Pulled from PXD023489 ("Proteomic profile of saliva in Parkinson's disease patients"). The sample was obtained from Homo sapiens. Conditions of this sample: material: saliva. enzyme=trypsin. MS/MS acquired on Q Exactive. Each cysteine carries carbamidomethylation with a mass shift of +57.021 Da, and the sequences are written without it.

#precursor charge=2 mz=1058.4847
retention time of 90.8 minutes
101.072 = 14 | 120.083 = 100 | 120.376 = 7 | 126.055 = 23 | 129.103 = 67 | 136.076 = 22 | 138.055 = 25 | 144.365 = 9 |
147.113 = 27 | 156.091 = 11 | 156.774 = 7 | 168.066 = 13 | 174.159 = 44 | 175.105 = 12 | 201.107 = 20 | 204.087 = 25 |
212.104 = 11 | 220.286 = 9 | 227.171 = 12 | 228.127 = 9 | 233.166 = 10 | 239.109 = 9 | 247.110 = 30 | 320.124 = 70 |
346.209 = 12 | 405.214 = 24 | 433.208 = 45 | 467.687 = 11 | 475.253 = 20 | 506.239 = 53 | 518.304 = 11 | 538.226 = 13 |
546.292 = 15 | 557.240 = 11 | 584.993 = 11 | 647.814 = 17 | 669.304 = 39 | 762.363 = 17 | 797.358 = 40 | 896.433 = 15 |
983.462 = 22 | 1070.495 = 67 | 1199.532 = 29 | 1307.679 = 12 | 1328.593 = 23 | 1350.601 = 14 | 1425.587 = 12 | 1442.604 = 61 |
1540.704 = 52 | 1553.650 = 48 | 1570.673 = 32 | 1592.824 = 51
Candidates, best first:
  GDFLLQNEESSVQYCQAK	99%
PTMs: only the fixed ones
Chemical formula: C90H138N24O33S
Precursor mass error: -1.4 ppm
Backbone bonds with an ion: 14 of 17
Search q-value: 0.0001
From protein: Guanylate-binding protein 6 (GBP6, Q6ZN66)
Residues: 392-409
Taxon: Homo sapiens
Observed mass: 2114.955 Da
Marked peaks:
120.083  imm F
320.124  b3
129.103  y1-H2O
1070.495  y9
1442.604  y12
506.239  y4
1553.650  y13-NH3
433.208  b4
797.358  y6
669.304  y5
1570.673  y13
1199.532  y10
147.113  y1
405.214  a4
1328.593  y11
136.076  imm Y
983.462  y8
546.292  b5
896.433  y7
101.072  imm Q
1425.587  y12-NH3
346.209  y3